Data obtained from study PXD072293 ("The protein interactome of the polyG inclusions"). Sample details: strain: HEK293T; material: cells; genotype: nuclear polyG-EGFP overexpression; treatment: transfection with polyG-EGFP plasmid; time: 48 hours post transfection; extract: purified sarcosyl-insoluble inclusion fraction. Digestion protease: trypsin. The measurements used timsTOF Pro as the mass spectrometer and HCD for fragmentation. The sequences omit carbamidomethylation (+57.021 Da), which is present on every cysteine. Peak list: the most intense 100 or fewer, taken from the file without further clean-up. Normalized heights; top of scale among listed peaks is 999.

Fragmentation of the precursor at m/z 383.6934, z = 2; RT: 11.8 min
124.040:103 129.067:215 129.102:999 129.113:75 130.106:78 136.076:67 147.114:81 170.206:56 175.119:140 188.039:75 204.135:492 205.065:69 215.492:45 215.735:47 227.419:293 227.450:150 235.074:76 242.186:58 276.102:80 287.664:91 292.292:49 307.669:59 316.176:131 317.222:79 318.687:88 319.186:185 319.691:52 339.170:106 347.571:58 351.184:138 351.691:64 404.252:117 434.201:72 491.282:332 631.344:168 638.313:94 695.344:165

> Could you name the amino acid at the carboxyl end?
Glycine [G].

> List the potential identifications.
  AGM[+15.9949]SSLKG	near certain

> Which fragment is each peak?
b2 at 129.067, y2 at 204.135, b3 at 276.102, y3 at 317.222, y7-H2O++ at 339.170, p-CH4SO++ at 351.691, y4 at 404.252, y5 at 491.282, y7-CH4SO at 631.344, y6 at 638.313, y7 at 695.344

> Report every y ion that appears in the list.
y2, y3, y4, y5, y6 and y7.

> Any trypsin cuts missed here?
1 (after K7).